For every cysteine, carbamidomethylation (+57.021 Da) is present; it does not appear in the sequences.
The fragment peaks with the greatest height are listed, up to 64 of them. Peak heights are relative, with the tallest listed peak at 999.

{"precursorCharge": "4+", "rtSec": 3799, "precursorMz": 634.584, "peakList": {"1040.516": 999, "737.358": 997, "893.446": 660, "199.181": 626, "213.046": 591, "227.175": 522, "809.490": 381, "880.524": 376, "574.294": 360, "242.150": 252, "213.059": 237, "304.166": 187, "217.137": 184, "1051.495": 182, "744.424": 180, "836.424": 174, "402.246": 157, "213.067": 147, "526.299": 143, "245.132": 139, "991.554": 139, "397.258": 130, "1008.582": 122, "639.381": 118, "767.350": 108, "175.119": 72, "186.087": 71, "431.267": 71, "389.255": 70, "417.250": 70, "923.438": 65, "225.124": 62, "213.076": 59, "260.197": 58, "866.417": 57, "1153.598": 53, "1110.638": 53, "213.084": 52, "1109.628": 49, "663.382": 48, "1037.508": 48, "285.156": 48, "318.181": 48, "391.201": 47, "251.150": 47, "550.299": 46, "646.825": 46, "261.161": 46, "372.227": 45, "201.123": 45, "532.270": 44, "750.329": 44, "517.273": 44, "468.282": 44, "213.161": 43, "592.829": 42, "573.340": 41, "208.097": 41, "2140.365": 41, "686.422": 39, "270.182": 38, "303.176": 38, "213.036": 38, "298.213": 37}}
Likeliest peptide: NPERVTPQSLFILFGVYGDVQR (0.90)
PTMs: none | Formula: C116H179N31O33 | Intensity explained: 39% | Protein: Polypyrimidine tract-binding protein 1 (PTBP1, P26599)
Ion assignments: y9 at 1040.516, y6 at 737.358, y8 at 893.446, y5 at 574.294, int(FGV) at 304.166, y7 at 836.424, y3 at 402.246, y1 at 175.119, int(ILFG) at 431.267, int(LFGV) at 417.250, y10 at 1153.598, int(LFG) at 318.181, y4 at 517.273, y2 at 303.176

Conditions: The specimen is from Homo sapiens. Recorded for this sample: strain: primary adipose-derived stem cells; medium: StemPro E8 serum- and albumin-free medium; time: 24 h preconditioning; method: nanoUPLC C18 reversed phase, Q Exactive Plus, positive mode, label-free. The spectra were recorded with HCD fragmentation.